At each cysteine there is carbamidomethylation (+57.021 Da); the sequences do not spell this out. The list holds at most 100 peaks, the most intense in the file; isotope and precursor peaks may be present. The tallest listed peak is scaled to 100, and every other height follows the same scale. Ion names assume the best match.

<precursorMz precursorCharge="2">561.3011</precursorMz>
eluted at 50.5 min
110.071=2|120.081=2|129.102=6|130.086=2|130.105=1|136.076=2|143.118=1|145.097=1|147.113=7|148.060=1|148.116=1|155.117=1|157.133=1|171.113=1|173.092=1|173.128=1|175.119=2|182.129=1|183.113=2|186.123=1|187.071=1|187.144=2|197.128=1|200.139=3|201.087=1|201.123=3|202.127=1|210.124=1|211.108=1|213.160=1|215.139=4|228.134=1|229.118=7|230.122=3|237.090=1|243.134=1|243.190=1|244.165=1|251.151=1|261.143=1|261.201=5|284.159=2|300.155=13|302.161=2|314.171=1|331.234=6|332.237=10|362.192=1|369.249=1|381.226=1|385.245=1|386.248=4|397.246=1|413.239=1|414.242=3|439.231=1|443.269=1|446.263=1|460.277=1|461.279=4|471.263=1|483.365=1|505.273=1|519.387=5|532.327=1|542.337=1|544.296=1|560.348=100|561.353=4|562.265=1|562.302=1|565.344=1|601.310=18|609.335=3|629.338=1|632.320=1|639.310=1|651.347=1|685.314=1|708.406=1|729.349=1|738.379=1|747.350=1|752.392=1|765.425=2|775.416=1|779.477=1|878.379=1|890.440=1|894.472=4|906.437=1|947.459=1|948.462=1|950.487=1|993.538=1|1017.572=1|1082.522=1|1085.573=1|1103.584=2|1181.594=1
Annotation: [(175.12, "y1"), (439.23, "y3"), (609.34, "y5"), (708.41, "y6"), (765.43, "y7"), (894.47, "y8"), (993.54, "y9"), (228.13, "b2"), (210.12, "b2-H2O"), (211.11, "b2-NH3"), (200.14, "a2"), (136.08, "imm Y")]
Likeliest peptide: QVEGVGLYTR
Chance of being right: 0.90
Modified residues: none; Molecular formula: C49H80N14O16; Calculated mass: 1120.5877 Da; Precursor error: -0.0 ppm; Matched intensity: 7%; Bonds covered: 7 of 9; Measured neutral mass: 1120.588 Da; Residues whose order the peaks leave open: G6-L7, Y8-T9

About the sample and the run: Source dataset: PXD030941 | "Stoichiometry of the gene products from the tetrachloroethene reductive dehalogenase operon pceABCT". The proteins had been digested by trypsin. MS used: Orbitrap Exploris 480.